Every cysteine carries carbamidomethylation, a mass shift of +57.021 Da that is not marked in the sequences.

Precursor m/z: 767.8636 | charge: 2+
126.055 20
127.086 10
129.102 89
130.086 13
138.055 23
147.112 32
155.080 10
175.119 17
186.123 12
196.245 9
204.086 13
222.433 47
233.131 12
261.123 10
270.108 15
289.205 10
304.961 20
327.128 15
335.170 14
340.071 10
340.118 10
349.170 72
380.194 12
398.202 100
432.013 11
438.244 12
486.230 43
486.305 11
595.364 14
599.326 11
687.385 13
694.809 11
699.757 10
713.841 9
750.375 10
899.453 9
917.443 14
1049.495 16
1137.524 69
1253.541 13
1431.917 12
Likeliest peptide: KGPN[+0.9840]GYGFNLHSDK
Conf.: 99%
Elemental formula: C68H99N19O22
Monoisotopic mass: 1533.7212 Da
Error: -5.6 ppm
Cleavages seen: 6 of 13
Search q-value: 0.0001
Measured neutral mass: 1533.713 Da
Residues whose order the peaks leave open: K1-G2, P3-N4, G5-Y6, G7-L10, S12-D13
Assigned peaks: 127.086 internal-GP-CO, 129.102 y1-H2O, 130.086 y1-NH3, 147.112 y1, 155.080 internal-GP, 186.123 b2, 270.108 internal-GPN[+0.9840], 327.128 internal-GPN[+0.9840]G, 349.170 y3, 380.194 b4-H2O, 398.202 b4, 486.230 y4, 694.809 b13++, 917.443 y8, 1049.495 b10, 1137.524 y10

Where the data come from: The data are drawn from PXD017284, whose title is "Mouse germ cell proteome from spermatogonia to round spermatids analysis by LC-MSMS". Sample source (organism): Mus musculus. Protein cleavage by trypsin. Peptides were fragmented with HCD and the spectra were recorded on Q Exactive HF.